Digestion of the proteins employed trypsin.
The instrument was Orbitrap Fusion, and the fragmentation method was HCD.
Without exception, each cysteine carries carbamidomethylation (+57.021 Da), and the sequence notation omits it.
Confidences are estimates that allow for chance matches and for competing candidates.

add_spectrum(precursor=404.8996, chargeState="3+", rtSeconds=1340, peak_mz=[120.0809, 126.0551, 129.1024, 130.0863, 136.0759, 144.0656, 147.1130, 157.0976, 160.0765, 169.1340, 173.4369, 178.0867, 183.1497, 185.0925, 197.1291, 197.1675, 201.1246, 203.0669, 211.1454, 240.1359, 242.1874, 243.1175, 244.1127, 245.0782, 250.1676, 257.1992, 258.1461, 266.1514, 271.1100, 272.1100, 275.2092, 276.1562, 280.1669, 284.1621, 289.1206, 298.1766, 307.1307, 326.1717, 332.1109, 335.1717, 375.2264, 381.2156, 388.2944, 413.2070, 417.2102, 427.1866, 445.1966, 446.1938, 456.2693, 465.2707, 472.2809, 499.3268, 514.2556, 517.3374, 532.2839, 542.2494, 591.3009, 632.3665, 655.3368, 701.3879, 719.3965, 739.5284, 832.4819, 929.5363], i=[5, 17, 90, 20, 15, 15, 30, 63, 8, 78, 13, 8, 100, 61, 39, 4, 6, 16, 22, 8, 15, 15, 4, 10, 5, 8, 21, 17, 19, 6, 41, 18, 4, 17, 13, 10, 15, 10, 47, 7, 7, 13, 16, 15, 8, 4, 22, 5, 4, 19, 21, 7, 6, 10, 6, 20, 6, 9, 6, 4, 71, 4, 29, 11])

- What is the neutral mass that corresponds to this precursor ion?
  In daltons, 1211.677, from (m/z − 1.00728) × 3.

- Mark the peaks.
  129.1024 (y(1)-H2O+), 130.0863 (y(1)-NH3+), 147.1130 (y(1)+), 157.0976 (a(2)+), 185.0925 (b(2)+), 250.1676 (y(4)-H2O++), 257.1992 (y(2)-H2O+), 266.1514 (b(3)-H2O+), 275.2092 (y(2)+), 280.1669 (internal PIS-H2O), 284.1621 (b(3)+), 298.1766 (internal PIS), 332.1109 (internal SDE), 381.2156 (b(4)+), 388.2944 (y(3)+), 413.2070 (internal PISD), 445.1966 (internal ISDE), 456.2693 (y(8)-H2O++), 465.2707 (y(8)++), 499.3268 (y(4)-H2O+), 517.3374 (y(4)+), 542.2494 (internal PISDE), 632.3665 (y(5)+), 655.3368 (internal PISDEI), 701.3879 (y(6)-H2O+), 719.3965 (y(6)+), 832.4819 (y(7)+), 929.5363 (y(8)+)

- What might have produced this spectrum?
  SPVPISDEIKK
How sure: high
Close rivals: none close